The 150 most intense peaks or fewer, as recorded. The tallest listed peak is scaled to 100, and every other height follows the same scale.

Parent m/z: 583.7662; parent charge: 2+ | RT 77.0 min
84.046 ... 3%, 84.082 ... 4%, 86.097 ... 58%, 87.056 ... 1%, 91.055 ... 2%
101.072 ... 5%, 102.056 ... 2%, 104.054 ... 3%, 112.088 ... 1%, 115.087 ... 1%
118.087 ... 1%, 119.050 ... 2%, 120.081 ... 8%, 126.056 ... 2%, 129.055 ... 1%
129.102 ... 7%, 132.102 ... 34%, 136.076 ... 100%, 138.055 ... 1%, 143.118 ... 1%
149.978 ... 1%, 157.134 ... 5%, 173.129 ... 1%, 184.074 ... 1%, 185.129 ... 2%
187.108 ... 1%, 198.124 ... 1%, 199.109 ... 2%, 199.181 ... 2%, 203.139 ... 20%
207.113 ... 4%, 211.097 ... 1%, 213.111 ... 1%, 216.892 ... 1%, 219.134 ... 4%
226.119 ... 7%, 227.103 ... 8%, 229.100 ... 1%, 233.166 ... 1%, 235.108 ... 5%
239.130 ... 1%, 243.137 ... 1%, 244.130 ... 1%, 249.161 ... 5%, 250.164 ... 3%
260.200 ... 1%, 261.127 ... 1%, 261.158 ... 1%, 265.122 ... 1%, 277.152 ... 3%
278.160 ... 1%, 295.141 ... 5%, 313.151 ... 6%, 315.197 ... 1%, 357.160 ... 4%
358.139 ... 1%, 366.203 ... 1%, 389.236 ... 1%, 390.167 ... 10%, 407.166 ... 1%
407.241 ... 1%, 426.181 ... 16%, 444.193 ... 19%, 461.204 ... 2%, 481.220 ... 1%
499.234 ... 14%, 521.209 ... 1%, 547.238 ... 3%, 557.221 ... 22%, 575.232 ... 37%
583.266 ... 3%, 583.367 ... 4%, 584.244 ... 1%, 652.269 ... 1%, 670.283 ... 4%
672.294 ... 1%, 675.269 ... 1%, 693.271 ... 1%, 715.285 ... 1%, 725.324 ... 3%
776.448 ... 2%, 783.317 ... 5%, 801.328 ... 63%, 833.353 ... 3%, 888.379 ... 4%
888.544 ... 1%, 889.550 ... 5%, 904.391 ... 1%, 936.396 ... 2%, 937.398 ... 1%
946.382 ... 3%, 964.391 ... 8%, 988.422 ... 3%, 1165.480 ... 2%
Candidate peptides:
#1 MPQSMPEYAL, probability 0.99
Mods: none | Precursor error: +2.6 ppm | Share of listed intensity explained: 79% | Bonds covered: 7 of 9 | From protein: Lon protease homolog 2, peroxisomal (LONP2, Q86WA8) | Precursor neutral mass: 1165.518 Da
Peak labels: 84.046 immonium E-H2O, 86.097 immonium L/I, 101.072 immonium Q, 102.056 immonium E, 104.054 immonium M, 132.102 y1, 136.076 immonium Y, 185.129 y2-H2O, 198.124 int PQ-CO, 199.109 int PE-CO, 203.139 y2, 207.113 int YA-CO, 226.119 int PQ, 227.103 int PE, 229.100 b2, 235.108 int YA, 295.141 int PQS-H2O, 313.151 int PQS, 357.160 b3, 366.203 y3, 390.167 int PEY, 426.181 b4-H2O, 444.193 b4, 461.204 int PEYA, 521.209 int MPEY, 547.238 a5, 557.221 b5-H2O, 575.232 b5, 670.283 int PQSMPE, 783.317 b7-H2O, 801.328 b7, 936.396 a8, 937.398 a8 iso1, 946.382 b8-H2O, 964.391 b8

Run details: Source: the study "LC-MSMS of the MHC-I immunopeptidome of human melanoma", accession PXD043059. Organism: Homo sapiens. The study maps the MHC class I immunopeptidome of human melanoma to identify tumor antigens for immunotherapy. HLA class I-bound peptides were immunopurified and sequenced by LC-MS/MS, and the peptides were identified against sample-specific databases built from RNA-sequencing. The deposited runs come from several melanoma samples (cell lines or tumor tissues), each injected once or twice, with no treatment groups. Experimental condition: extract: MHC class I immunoprecipitated peptides. There was no protease digestion in this experiment. Note that the instrument was orbitrap.